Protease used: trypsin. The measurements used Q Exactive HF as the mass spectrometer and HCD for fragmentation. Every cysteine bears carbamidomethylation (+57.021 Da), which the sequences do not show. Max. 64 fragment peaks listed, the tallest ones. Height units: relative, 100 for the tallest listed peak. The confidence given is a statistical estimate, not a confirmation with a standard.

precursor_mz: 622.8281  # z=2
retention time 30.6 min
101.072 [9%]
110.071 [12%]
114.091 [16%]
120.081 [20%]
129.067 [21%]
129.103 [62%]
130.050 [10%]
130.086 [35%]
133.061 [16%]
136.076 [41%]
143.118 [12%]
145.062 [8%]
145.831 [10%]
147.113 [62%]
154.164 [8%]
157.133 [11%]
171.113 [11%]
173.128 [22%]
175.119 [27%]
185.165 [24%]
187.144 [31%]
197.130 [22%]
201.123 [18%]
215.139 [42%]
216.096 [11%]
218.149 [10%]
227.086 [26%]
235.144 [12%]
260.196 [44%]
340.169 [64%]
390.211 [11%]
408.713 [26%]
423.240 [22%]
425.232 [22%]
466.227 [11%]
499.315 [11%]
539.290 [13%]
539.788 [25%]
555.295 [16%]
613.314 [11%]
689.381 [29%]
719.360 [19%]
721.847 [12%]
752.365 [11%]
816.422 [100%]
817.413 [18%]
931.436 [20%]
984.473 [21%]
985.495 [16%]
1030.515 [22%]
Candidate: ITVDPSELSQR
Confidence: very high, 99%
Mods: none
Precursor mass error: +0.7 ppm
Bond coverage: 7 of 10
Observed mass: 1243.642 Da
Cleavage: one end was not made by the enzyme
Matched peaks:
101.07,immonium Q
175.12,y1
187.14,a2
197.13,b2-H2O
215.14,b2
390.21,y3
408.71,y7++
466.23,y8++
613.31,b6
719.36,y6
816.42,y7
931.44,y8
1030.52,y9